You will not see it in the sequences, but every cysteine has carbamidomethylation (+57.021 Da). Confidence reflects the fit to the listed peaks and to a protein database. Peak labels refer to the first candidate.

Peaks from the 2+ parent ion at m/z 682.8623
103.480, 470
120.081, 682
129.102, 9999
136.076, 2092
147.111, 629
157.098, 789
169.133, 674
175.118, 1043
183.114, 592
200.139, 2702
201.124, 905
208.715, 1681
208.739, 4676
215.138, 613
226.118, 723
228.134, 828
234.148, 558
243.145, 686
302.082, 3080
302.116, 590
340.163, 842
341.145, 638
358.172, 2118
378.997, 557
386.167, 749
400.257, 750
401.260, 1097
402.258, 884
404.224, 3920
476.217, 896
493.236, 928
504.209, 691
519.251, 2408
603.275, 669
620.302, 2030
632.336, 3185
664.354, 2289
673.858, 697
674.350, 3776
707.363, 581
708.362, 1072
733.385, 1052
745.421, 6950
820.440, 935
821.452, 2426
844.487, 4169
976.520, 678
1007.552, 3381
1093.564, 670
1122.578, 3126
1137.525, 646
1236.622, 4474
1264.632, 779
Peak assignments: 136.08 imm. Y | 175.12 y1 | 226.12 b2-NH3 | 243.15 b2 | 340.16 b3-H2O | 341.15 b3-NH3 | 358.17 b3 | 404.22 y4 | 504.21 b4-NH3 | 519.25 y5 | 603.28 b5-NH3 | 620.30 b5 | 632.34 y6 | 673.86 p-H2O++ | 674.35 p-NH3++ | 733.39 b6 | 745.42 y7 | 844.49 y8 | 1007.55 y9 | 1122.58 y10 | 1236.62 y11
Top hit: KNDYVLIDTAGR (0.99)
Modified residues: none; Theoretical neutral mass: 1363.7096 Da; Backbone bonds with an ion: 9 of 11; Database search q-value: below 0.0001

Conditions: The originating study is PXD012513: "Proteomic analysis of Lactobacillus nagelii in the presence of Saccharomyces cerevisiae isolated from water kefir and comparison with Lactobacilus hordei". The sample: organism: Liquorilactobacillus hordei; strain: TMW 1.1822; material: whole culture cells; treatment: none (single culture); time: 10 hour; medium: water kefir medium. Proteolysis was carried out with trypsin. Mass spectrometer Q Exactive HF, fragmentation HCD.